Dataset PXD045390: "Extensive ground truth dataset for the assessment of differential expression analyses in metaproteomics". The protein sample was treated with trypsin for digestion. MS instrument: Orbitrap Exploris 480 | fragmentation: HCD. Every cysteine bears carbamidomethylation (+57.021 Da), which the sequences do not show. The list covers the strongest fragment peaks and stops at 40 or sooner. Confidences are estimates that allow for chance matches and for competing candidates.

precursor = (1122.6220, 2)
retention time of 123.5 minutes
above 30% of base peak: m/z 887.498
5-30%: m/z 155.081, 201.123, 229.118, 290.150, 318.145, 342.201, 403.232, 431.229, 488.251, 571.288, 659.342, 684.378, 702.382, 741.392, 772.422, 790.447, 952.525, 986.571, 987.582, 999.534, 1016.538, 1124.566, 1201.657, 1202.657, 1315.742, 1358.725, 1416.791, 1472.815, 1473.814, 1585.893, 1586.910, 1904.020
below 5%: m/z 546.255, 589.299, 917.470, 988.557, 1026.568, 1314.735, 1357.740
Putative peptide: DILPGYIGTISQVPPQFSAIK
ID confidence: fairly confident
Modifications: none | Monoisotopic mass: 2243.2202 Da | Share of listed intensity explained: 63% | Cleavages seen: 9 of 20 | Neutral mass: 2243.229 Da | Order not shown by the fragments: D1-I2, P4-Y6, G8-T9, S11-Q12, P15-K21
Ion assignments:
internal PG	155.081
a2	201.123
b2	229.118
internal PGY	318.145
b3	342.201
internal LPGY	431.229
internal PGYIG	488.251
internal PGYIGT	589.299
b6	659.342
b7	772.422
y7	790.447
y8	887.498
y9	986.571
y9 iso1	987.582
y11	1201.657
y11 iso1	1202.657
y12	1314.735
b13	1357.740
y14	1472.815
y15	1585.893